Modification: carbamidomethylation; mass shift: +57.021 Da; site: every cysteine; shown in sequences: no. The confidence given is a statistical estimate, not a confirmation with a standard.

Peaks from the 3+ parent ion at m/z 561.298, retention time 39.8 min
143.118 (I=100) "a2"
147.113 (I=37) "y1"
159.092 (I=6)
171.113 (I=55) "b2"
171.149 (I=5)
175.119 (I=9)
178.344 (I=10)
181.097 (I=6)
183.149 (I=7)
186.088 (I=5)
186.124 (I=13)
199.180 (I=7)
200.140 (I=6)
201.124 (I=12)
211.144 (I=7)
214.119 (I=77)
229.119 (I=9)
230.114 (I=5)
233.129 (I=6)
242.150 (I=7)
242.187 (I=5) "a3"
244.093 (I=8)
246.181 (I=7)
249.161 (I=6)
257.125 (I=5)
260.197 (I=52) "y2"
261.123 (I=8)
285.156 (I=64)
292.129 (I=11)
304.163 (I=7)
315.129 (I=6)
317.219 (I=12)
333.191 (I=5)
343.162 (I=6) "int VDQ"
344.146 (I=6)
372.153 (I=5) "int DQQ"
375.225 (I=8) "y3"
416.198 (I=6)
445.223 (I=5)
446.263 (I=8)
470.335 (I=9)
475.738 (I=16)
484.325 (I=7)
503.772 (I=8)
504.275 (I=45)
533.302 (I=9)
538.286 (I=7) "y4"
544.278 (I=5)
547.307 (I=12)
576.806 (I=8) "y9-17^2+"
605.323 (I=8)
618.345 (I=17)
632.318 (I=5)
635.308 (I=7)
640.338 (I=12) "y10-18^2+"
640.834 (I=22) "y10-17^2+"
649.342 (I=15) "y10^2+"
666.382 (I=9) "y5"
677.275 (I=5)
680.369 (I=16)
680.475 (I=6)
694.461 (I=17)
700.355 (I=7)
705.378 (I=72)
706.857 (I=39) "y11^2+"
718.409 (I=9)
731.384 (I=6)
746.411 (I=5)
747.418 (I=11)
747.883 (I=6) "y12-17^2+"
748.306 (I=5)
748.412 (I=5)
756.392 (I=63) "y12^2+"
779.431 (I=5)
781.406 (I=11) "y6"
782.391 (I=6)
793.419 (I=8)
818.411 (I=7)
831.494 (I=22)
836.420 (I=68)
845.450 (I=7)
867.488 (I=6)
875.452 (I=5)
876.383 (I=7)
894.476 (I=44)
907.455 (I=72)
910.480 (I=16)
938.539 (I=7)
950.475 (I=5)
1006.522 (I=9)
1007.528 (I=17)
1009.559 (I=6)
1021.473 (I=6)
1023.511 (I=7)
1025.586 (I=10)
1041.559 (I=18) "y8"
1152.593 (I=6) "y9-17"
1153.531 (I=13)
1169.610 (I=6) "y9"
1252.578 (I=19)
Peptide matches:
1. AVVDQQFLDKYDIK (near certain, 99%)
Modifications: none
Share of listed intensity explained: 32%
Backbone bonds with an ion: 11 of 13
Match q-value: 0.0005
Observed mass: 1680.872 Da
Termini: one end was not made by the enzyme

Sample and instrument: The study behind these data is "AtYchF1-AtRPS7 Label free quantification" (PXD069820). Sampled organism(s): Arabidopsis thaliana. Total protein from 11-day-old whole seedlings, chloroform-methanol precipitation, urea lysis, DTT/iodoacetamide, overnight tryptic digestion, C18 desalting; label-free LC-MS/MS on an Orbitrap Fusion Lumos. Sample details: material: whole seedlings; time: 11 days old. Peptides were produced with trypsin as the protease. The instrument in this experiment was Orbitrap Fusion Lumos; ions were fragmented by HCD.